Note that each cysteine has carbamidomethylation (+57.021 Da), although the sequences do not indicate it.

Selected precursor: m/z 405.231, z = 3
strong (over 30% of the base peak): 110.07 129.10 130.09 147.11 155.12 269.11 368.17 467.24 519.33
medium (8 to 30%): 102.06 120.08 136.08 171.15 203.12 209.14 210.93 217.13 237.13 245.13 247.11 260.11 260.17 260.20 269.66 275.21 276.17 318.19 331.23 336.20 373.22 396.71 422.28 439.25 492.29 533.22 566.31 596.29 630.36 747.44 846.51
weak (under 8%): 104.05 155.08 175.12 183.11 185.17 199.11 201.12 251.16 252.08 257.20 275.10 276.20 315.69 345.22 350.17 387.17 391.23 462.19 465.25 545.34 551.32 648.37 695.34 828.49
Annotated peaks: y1 +K at 147.11; y2 +K at 275.21; y3 +F at 422.28; y4 +P at 519.33; y4^2 at 260.17; y5 +E at 648.37; y6 +V at 747.44; y7 +V at 846.51; y8^2 +H at 492.29; b3 +VMH at 368.17; b4 +V at 467.24; b5 +V at 566.31; b7^2 +EP at 396.71; y1-H2O at 129.10; y1-NH3 at 130.09; y2-H2O at 257.20; y5-H2O at 630.36; y5-H2O^2 at 315.69; y7-H2O at 828.49; b3-H2O at 350.17; a2 at 203.12; a4 at 439.25; int. HV-CO at 209.14; int. PF-CO at 217.13; int. HV at 237.13; int. PF at 245.13; int. MH at 269.11; int. FK at 276.17; int. HVV at 336.20; int. PFK at 373.22; int. HVVE at 465.25; immonium E at 102.06; immonium M at 104.05; immonium H at 110.07; immonium F at 120.08
Rank 1: VMHVVEPFKK, 0.99
Elemental formula: C57H92N14O13S; Calculated monoisotopic mass: 1212.6689 Da; Explained intensity: 76%; Bonds covered: 8 of 9; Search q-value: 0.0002; Species: Clostridioides difficile; Measured neutral mass: 1212.671 Da; Residues whose order the peaks leave open: V1-M2

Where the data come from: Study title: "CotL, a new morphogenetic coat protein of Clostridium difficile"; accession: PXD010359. Sample from Clostridioides difficile 630. Sample details: strain: 630; material: spores; extract: total spore proteins, urea 8 M. Proteolysis: trypsin. Acquisition: HCD on Q Exactive HF.